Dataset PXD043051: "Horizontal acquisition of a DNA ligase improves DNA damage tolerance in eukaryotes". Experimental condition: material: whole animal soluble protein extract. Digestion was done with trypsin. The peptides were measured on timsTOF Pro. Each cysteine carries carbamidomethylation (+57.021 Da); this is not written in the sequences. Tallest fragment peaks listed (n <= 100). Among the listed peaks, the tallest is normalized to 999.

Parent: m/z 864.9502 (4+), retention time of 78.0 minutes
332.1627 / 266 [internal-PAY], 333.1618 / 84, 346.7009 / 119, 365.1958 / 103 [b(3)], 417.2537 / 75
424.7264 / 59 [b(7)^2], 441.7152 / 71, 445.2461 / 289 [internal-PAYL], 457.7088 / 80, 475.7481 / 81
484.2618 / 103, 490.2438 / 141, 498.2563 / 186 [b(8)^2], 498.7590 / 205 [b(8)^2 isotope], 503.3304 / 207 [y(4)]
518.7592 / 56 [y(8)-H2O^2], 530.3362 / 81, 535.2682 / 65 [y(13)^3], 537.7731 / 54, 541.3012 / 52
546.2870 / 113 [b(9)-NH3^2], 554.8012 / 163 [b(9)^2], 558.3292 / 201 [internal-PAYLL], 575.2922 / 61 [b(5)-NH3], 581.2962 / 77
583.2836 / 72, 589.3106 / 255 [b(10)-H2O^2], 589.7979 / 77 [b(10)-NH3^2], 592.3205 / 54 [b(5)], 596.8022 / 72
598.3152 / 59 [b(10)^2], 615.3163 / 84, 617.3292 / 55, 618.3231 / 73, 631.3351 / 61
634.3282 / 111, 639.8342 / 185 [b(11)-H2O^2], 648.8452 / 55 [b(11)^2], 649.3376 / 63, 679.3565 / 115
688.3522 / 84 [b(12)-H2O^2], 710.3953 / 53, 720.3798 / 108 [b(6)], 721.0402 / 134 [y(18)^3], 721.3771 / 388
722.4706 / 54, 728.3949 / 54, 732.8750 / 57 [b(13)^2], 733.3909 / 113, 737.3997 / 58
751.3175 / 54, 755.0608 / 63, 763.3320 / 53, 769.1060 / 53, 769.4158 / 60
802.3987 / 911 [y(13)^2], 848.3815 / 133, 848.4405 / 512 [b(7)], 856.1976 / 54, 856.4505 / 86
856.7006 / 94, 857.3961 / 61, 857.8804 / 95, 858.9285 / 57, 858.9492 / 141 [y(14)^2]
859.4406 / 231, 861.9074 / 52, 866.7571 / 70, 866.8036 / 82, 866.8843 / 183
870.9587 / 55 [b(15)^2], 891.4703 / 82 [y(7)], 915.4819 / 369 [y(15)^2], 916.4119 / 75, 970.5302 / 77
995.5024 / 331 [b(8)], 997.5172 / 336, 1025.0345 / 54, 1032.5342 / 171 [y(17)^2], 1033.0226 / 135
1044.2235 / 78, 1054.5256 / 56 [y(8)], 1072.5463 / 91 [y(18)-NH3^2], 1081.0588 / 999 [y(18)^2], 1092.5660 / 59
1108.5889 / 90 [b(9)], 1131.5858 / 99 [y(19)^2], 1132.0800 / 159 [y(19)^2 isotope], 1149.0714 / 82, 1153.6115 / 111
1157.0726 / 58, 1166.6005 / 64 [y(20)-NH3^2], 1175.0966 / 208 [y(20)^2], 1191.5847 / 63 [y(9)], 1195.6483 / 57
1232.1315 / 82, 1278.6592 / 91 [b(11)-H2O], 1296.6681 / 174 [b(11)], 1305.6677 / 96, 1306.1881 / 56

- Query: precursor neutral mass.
  3455.772 Da. Working: subtract the proton mass 1.00728 from the m/z, then multiply by 4.

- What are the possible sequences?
  INHLNQQFLSTPAYLLPSIDHYCIDSLKR - near certain